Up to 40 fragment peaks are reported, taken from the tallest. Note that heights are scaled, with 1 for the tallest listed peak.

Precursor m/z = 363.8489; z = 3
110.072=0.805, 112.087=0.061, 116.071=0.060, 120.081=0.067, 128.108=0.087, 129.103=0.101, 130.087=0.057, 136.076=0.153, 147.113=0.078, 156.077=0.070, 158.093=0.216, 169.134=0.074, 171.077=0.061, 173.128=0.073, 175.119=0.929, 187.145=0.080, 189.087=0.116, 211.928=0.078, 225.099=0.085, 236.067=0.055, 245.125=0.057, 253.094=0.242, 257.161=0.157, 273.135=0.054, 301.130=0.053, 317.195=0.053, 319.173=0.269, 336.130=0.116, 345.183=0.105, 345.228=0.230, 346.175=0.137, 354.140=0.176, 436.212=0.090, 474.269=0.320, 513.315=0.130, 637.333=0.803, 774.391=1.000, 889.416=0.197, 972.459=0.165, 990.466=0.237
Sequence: VTDHYEGLR
Assignment confidence: secure
Modifications: none | Matched intensity: 79% | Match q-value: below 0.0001 | From protein: Leucine--tRNA ligase (leuS, P36430) | Residues: 664-672 | Protein's organism: Bacillus subtilis | Observed mass: 1088.525 Da | Residues whose order the peaks leave open: G7-L8
Fragment annotation: y6 (774.391) | y1 (175.119) | imm(H) (110.072) | y5 (637.333) | y4 (474.269) | y5++ (319.173) | internal DH (253.094) | y8 (990.466) | y3 (345.228) | y1-NH3 (158.093) | y7 (889.416) | internal TDH (354.140) | y8-H2O (972.459) | imm(Y) (136.076) | internal TDH-H2O (336.130) | y7-H2O++ (436.212) | internal DH-CO (225.099) | a2 (173.128) | imm(R-NH3) (112.087) | internal HY-CO (273.135) | internal HY (301.130)

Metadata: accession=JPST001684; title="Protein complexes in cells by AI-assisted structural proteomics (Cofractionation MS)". Species sampled: Bacillus subtilis subsp. subtilis str. 168. Experimental condition: strain: 168. Proteolysis was carried out with trypsin. The instrument in this experiment was Q Exactive.